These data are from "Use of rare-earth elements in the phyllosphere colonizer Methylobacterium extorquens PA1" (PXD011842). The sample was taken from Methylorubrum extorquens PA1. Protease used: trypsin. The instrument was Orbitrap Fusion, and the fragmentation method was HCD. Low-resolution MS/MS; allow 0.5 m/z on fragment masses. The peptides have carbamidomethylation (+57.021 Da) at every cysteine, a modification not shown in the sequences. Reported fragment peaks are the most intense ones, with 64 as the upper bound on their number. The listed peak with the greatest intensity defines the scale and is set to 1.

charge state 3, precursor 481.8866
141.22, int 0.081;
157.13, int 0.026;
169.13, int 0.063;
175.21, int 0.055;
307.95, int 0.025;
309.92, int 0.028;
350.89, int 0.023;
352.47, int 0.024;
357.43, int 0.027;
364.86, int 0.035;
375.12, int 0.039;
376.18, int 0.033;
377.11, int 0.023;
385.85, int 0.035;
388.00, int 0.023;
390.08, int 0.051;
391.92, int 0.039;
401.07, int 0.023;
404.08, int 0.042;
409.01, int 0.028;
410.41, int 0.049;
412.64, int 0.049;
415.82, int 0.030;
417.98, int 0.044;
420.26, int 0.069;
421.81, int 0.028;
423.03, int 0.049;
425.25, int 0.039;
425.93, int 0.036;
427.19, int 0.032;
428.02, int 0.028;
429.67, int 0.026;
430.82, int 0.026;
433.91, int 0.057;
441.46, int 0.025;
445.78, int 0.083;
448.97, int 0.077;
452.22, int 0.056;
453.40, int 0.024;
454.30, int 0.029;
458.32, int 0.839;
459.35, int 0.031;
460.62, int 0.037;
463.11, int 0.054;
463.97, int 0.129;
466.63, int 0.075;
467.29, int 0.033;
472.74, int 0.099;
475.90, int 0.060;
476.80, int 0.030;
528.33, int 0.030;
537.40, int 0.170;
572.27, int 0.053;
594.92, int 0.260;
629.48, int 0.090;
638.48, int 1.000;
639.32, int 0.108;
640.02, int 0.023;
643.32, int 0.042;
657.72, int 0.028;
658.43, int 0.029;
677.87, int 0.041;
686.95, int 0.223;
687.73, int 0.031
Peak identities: a2 141.22 | b2 169.13 | y1 175.21 | y13^3+ 458.32 | y9-H2O^2+ 463.97 | y9^2+ 472.74 | y10^2+ 537.40 | y6 572.27 | y11^2+ 594.92 | y12-H2O^2+ 629.48 | y12^2+ 638.48 | y13^2+ 686.95
Proposed peptide: APSDESERGPGGER (prob. 99%)
Formula: C56H90N20O25; Monoisotopic mass: 1442.6386 Da; Error: -0.4 ppm; Backbone bonds with an ion: 7 of 13; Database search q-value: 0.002; From protein: Lactate utilization protein (KEC54_14750, A0AAX3W8V4); Observed mass: 1442.638 Da